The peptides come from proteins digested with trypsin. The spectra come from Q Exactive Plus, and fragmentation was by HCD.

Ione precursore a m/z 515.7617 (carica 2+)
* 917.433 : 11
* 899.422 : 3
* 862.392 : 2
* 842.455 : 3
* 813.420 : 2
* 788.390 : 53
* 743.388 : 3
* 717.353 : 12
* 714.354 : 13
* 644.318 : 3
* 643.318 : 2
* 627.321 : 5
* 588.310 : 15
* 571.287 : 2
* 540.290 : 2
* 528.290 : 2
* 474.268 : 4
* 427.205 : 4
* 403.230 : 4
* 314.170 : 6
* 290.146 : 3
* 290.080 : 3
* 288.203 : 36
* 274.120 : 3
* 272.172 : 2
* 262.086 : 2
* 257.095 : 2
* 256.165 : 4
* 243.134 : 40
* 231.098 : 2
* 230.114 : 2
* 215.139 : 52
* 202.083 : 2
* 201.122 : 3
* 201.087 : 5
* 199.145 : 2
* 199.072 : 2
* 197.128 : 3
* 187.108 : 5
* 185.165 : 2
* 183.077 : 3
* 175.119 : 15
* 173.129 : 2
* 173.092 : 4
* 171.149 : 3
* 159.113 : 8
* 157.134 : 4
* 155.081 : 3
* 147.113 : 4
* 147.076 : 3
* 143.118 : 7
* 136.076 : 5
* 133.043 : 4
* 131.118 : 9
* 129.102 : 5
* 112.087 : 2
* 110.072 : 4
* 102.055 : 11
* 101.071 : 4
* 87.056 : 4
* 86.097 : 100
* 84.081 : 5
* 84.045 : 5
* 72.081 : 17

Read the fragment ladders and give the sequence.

The neutral mass is 1029.509 Da for the 2+ precursor at m/z 515.7617.

y ladder, starting at 19.018 for water plus a proton, read from the C-terminus:
y1 175.119: +156.101 = R
y2 288.203: +113.084 = L/I
y3 403.230: +115.027 = D
y4 474.268: +71.038 = A
y5 588.310: +114.042 = N
y6 717.353: +129.043 = E
y7 788.390: +71.037 = A
y8 917.433: +129.043 = E
What is left from the last y ion to MH+: 113.08 = L/I

b series, N-terminal end first, starting from the mass of a proton (1.007):
b2 243.134: +242.127 = a gap (could be E + L/I, or K + N, in either order)
b3 314.170: +71.036 = A

The matched peptide reads LEAENADLR and has a calculated mass of 1029.509 Da. Telling L from I takes more than these masses.

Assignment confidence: near certain
Peaks accounted for: y1 +R (175.119); y2 +L (288.203); y3 +D (403.230); y4 +A (474.268); y5 +N (588.310); y6 +E (717.353); y7 +A (788.390); y8 +E (917.433); b2 +LE (243.134); b3 +A (314.170); y5-NH3 (571.287); y8-H2O (899.422); a2 (215.139); int. EA-CO (173.092); int. EA-H2O (183.077); int. EA (201.087); immonium E-H2O (84.045); immonium L/I (86.097); immonium N (87.056); immonium E (102.055); immonium R-NH3 (112.087)